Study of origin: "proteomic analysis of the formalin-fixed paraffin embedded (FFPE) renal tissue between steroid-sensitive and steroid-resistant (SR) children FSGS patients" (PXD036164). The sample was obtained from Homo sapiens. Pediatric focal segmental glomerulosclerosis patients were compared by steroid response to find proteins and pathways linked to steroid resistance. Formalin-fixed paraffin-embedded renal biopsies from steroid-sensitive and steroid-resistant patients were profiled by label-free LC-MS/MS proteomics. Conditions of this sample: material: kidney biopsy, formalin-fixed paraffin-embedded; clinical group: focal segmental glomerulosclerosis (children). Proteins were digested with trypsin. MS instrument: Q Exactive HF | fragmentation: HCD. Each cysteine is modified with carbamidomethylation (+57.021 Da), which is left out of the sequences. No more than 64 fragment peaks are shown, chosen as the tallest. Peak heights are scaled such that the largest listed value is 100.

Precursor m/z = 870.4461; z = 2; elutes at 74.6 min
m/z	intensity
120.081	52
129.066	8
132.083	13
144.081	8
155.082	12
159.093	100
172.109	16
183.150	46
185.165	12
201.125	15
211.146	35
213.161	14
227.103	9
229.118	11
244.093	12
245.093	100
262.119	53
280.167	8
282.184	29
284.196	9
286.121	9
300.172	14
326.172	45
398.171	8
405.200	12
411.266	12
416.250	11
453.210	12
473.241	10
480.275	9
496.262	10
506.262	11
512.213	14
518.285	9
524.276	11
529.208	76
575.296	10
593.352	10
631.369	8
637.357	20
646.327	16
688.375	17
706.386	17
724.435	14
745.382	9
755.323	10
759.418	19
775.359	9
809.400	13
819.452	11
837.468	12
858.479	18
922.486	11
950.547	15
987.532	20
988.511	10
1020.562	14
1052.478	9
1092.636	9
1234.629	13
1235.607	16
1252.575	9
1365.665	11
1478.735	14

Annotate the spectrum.
imm W 159.093; b6 529.208; y2 262.119; internal PEPTVL 637.357; b15 1478.735; b3 244.093; b14 1365.665; b13 1252.575; internal PGM 286.121; b11 1052.478; b5 398.171; b2 129.066

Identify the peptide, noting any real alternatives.
  GADPGMPEPTVLSLLWG | confident, 99%

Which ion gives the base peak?
Peak m/z 159.093 -> imm W: the immonium ion of tryptophan.